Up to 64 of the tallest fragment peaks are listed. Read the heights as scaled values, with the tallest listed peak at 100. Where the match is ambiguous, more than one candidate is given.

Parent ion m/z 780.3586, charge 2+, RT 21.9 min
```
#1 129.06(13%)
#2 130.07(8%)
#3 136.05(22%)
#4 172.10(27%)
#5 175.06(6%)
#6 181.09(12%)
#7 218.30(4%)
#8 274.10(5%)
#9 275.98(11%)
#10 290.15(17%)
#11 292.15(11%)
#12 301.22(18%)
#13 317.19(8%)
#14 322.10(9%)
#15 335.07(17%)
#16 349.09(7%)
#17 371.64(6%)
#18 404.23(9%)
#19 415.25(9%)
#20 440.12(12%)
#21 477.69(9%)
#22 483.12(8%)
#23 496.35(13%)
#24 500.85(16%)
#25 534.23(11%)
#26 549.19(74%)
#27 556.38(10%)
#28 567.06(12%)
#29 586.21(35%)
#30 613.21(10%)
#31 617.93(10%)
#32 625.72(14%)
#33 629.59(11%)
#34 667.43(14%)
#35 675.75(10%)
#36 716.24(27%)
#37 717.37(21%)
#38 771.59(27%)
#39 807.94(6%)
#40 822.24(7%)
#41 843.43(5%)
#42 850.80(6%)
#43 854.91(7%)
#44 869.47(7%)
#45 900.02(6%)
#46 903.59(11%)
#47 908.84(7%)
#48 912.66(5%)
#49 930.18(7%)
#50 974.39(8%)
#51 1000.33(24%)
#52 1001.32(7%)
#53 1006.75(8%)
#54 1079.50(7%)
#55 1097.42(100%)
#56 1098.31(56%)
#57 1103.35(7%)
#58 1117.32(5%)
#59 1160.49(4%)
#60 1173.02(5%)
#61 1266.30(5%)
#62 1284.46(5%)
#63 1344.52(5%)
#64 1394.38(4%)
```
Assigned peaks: y1 at 175.06 | y3 at 317.19 | y6 at 586.21 | y10 at 1000.33 | y10(2+) at 500.85 | y11 at 1097.42 | y11(2+) at 549.19 | y12(2+) at 613.21 | b2 at 172.10 | b3 at 335.07 | b9 at 974.39 | y11-18 at 1079.50 | a7 at 716.24 | p-18(2+) at 771.59 | immonium Y at 136.05 | y10 M+1 at 1001.32 | y11 M+1 at 1098.31
Assignment: GNYQPPSETPGDAAR
Estimated confidence: very strong
Elemental formula: C65H98N20O25
Precursor error: +0.9 ppm
Explained intensity: 53%
Bonds covered: 7 of 14
Measured neutral mass: 1558.703 Da

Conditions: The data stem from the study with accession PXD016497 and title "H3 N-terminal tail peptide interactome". Organism of origin: Xenopus laevis. Recorded for this sample: material: egg extract; extract: biotinylated H3.3 N-terminal tail peptide pull-down, streptavidin beads. The proteins had been digested by trypsin. Mass spectrometer: Orbitrap Fusion. Fragmentation method: HCD. Expect fragment mass errors of up to 0.5 m/z.